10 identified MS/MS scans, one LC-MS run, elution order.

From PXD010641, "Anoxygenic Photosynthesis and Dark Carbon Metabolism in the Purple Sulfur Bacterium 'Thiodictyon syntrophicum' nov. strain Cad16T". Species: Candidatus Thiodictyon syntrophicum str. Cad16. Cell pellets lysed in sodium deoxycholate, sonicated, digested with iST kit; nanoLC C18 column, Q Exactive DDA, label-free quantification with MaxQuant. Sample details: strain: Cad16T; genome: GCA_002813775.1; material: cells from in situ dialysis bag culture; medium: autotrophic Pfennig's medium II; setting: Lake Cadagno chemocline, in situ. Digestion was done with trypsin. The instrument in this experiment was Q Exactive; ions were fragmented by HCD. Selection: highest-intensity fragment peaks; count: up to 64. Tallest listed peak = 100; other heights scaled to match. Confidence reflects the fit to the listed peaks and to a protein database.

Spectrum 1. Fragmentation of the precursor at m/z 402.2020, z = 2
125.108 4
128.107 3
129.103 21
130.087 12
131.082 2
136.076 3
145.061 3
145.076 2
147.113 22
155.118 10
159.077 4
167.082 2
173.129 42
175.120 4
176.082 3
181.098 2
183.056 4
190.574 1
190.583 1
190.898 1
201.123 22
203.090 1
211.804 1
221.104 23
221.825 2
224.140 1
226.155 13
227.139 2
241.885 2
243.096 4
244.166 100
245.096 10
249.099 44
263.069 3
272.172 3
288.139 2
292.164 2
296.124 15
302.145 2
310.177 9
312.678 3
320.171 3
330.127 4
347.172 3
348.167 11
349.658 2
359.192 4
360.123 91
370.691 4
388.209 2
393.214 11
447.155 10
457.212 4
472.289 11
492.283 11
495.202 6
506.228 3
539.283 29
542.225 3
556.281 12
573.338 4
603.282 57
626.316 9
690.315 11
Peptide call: LSPM[+15.9949]DPK, probability 99%
Matched intensity: 63%
Peak assignments:
* 129.103 = y1-18
* 130.087 = y1-17
* 147.113 = y1
* 173.129 = a2
* 201.123 = b2
* 226.155 = y2-18
* 227.139 = y2-17
* 244.166 = y2
* 302.145 = y5^2
* 359.192 = y3
* 360.123 = internal PM[+15.9949]D
* 447.155 = internal SPM[+15.9949]D
* 506.228 = y4
* 539.283 = y5-64
* 542.225 = b5-18
* 603.282 = y5
* 626.316 = y6-64
* 690.315 = y6

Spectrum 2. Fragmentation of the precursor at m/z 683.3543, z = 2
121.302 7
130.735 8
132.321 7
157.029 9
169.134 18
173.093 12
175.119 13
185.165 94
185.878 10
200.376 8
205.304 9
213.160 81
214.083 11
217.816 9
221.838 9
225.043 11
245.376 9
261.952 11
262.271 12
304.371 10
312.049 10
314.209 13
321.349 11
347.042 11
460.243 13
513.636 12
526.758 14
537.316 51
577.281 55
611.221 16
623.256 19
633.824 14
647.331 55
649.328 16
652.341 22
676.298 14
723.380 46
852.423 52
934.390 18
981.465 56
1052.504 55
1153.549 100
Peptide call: VLTAEEADAYRK, probability 99%
Matched intensity: 64%
Peak assignments:
* 173.093 = internal TA
* 185.165 = a2
* 213.160 = b2
* 314.209 = b3
* 526.758 = y9^2
* 537.316 = y4
* 577.281 = y10^2
* 633.824 = y11^2
* 652.341 = y5
* 723.380 = y6
* 852.423 = y7
* 981.465 = y8
* 1052.504 = y9
* 1153.549 = y10

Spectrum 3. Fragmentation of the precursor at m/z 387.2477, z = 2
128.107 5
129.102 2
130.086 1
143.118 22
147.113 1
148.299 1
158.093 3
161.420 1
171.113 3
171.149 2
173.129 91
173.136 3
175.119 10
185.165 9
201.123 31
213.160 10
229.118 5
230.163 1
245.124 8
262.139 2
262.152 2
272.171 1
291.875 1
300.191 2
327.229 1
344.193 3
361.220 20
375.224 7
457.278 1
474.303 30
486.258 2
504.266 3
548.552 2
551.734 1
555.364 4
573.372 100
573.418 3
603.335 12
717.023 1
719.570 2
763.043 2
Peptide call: TVVIVSR, probability 98%
Matched intensity: 79%
Peak assignments:
* 158.093 = y1-17
* 173.129 = a2
* 175.119 = y1
* 185.165 = internal VI-28
* 201.123 = b2
* 213.160 = internal VI
* 245.124 = y2-17
* 262.152 = y2
* 300.191 = b3
* 344.193 = y3-17
* 361.220 = y3
* 457.278 = y4-17
* 474.303 = y4
* 555.364 = y5-18
* 573.372 = y5

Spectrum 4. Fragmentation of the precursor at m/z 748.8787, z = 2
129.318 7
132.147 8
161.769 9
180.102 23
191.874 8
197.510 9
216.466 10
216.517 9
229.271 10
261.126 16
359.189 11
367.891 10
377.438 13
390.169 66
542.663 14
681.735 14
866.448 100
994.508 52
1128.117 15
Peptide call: IM[+15.9949]ELQPESLHQR, probability 90%
Matched intensity: 58%
Peak assignments:
* 261.126 = b2
* 390.169 = b3
* 866.448 = y7
* 994.508 = y8

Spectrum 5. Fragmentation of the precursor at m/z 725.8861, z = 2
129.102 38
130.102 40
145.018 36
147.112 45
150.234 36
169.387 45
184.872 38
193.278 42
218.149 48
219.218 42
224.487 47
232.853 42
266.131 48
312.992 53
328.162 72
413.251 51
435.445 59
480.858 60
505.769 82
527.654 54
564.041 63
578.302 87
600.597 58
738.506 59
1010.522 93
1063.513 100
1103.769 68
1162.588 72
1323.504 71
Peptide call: AGAAGIHIEDQVAAK, probability 99%
Matched intensity: 39%
Peak assignments:
* 129.102 = y1-18
* 147.112 = y1
* 218.149 = y2
* 328.162 = b5
* 505.769 = y9^2
* 578.302 = b7
* 1010.522 = y9
* 1063.513 = b11
* 1162.588 = b12

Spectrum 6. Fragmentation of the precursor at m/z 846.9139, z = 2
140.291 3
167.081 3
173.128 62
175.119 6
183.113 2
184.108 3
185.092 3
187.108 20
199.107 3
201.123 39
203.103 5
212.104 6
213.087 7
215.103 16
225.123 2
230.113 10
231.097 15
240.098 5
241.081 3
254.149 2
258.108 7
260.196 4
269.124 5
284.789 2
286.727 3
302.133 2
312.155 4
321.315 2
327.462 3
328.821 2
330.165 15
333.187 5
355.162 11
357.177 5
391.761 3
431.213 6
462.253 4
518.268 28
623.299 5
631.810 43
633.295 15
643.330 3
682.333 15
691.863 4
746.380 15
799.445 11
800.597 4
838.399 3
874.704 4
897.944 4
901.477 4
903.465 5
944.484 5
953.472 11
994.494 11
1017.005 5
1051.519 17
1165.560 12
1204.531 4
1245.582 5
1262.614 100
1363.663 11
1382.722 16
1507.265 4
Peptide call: SIETPNGFTLDNAGTR, probability 99%
Matched intensity: 72%
Peak assignments:
* 173.128 = a2
* 175.119 = y1
* 183.113 = b2-18
* 184.108 = internal PN-28
* 199.107 = internal TP
* 201.123 = b2
* 203.103 = internal ET-28
* 212.104 = internal PN
* 213.087 = internal ET-18
* 230.113 = internal AGT
* 231.097 = internal ET
* 269.124 = internal PNG
* 312.155 = b3-18
* 330.165 = b3
* 333.187 = y3
* 431.213 = b4
* 518.268 = y5
* 623.299 = y12-17^2
* 631.810 = y12^2
* 633.295 = y6
* 682.333 = y13^2
* 746.380 = y7
* 838.399 = p-17^2
* 994.494 = y9
* 1051.519 = y10
* 1165.560 = y11
* 1245.582 = y12-17
* 1262.614 = y12
* 1363.663 = y13

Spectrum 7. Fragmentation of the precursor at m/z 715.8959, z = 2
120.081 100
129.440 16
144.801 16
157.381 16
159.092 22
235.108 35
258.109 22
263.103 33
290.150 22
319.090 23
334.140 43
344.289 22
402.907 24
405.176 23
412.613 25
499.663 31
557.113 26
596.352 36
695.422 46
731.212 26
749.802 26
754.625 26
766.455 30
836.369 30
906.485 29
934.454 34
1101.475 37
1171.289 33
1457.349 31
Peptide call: FDAAFLAVGAHIAK, probability 90%
Matched intensity: 44%
Peak assignments:
* 120.081 = imm F
* 235.108 = a2
* 258.109 = internal DAA
* 263.103 = b2
* 290.150 = internal AAF
* 334.140 = b3
* 405.176 = b4
* 596.352 = y6
* 695.422 = y7
* 766.455 = y8

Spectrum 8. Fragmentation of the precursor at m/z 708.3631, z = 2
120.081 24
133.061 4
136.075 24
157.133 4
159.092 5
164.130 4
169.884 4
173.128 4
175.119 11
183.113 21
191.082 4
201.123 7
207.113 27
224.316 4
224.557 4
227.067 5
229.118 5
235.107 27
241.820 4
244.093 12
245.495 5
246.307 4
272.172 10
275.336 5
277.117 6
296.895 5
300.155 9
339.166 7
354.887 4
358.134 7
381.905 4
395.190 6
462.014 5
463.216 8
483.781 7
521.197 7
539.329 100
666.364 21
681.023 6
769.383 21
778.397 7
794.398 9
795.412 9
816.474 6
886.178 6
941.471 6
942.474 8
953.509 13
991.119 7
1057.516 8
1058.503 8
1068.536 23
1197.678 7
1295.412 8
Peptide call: YALDAIDDPGLPR, probability 99%
Matched intensity: 49%
Peak assignments:
* 136.075 = imm Y
* 175.119 = y1
* 201.123 = internal LD-28
* 207.113 = a2
* 229.118 = internal LD
* 235.107 = b2
* 272.172 = y2
* 300.155 = internal ALD
* 463.216 = b4
* 539.329 = y5
* 769.383 = y7
* 953.509 = y9
* 1068.536 = y10

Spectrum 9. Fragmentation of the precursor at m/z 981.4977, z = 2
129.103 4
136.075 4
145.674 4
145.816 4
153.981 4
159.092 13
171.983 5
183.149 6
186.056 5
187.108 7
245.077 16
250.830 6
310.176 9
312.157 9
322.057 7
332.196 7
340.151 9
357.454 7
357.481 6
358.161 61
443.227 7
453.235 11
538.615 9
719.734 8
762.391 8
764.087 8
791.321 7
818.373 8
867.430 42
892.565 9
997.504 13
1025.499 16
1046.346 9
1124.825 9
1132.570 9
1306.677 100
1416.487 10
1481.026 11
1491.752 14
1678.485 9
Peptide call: EDLIGQPLAGTPTMLDYK, probability 90%
Matched intensity: 56%
Peak assignments:
* 129.103 = y1-18
* 136.075 = imm Y
* 245.077 = b2
* 310.176 = y2
* 340.151 = b3-18
* 358.161 = b3
* 453.235 = b4-18
* 867.430 = y7
* 1025.499 = y9
* 1306.677 = y12
* 1491.752 = y14

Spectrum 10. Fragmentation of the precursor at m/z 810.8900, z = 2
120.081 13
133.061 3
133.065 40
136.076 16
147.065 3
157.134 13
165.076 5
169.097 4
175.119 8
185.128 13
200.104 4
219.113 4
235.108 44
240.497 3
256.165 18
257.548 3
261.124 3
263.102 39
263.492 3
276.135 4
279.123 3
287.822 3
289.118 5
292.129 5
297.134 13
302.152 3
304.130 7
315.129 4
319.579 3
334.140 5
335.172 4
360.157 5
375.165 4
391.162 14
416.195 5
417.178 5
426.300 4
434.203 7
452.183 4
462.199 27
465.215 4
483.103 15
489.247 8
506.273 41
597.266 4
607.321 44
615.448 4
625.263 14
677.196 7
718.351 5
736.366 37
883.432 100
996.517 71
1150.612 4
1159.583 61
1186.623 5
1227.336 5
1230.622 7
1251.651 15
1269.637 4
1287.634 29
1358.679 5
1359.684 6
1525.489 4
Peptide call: DFAGAYIFETPAYR, probability 99%
Matched intensity: 72%
Peak assignments:
* 120.081 = imm F
* 136.076 = imm Y
* 169.097 = internal PA
* 175.119 = y1
* 200.104 = internal AGA
* 219.113 = internal FA
* 235.108 = a2
* 263.102 = b2
* 276.135 = internal FAG
* 292.129 = internal GAY
* 334.140 = b3
* 391.162 = b4
* 434.203 = a5
* 462.199 = b5
* 489.247 = y4-17
* 506.273 = y4
* 597.266 = a6
* 607.321 = y5
* 625.263 = b6
* 718.351 = y6-18
* 736.366 = y6
* 883.432 = y7
* 996.517 = y8
* 1159.583 = y9
* 1230.622 = y10
* 1269.637 = y11-18
* 1287.634 = y11
* 1358.679 = y12
* 1359.684 = y12 M+1